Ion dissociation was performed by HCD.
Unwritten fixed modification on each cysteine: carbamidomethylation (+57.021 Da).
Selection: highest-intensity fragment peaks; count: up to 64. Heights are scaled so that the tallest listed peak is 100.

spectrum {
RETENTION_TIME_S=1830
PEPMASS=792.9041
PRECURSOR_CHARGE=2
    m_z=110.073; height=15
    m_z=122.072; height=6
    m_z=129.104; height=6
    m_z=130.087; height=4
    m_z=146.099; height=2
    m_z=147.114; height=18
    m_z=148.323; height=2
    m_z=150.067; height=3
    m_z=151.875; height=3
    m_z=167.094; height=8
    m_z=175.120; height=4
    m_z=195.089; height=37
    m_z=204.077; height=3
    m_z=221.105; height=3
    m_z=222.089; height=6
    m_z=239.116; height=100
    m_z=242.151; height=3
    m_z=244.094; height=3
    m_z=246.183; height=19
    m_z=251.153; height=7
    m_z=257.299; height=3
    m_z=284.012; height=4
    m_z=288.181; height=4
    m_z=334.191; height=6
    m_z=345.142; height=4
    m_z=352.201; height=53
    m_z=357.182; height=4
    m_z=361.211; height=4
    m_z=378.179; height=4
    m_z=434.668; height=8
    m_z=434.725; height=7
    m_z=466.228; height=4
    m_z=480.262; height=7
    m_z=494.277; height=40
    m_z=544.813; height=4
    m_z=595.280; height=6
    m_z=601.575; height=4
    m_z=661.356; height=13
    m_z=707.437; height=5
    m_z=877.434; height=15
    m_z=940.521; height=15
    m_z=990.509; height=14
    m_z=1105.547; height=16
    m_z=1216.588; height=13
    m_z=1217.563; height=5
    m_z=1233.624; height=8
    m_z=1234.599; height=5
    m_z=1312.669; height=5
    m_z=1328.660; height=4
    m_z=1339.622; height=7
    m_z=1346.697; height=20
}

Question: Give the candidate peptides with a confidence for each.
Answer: THLQDLSEATQDVK (prob. 99%)

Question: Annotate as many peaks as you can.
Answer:
ion	m/z
y1 +K	147.114
y2 +V	246.183
y3 +D	361.211
y6 +ATQ	661.356
y8 +SE	877.434
y9 +L	990.509
y10 +D	1105.547
y12 +LQ	1346.697
b2 +TH	239.116
b3 +L	352.201
b4 +Q	480.262
b12	1339.622
y1-H2O	129.104
y1-NH3	130.087
y11-NH3	1216.588
b2-H2O	221.105
b3-H2O	334.191
internal LQ	242.151
internal QD	244.094
internal HL	251.153
internal TQD	345.142
internal LQD	357.182
Imm-H	110.073

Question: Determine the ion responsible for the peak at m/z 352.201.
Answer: What appears at m/z 352.201 is b3, namely the first 3 residues (THL), charge 1+.

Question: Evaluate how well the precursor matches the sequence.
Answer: m/z (calc) = 792.8968; error = +9.2 ppm.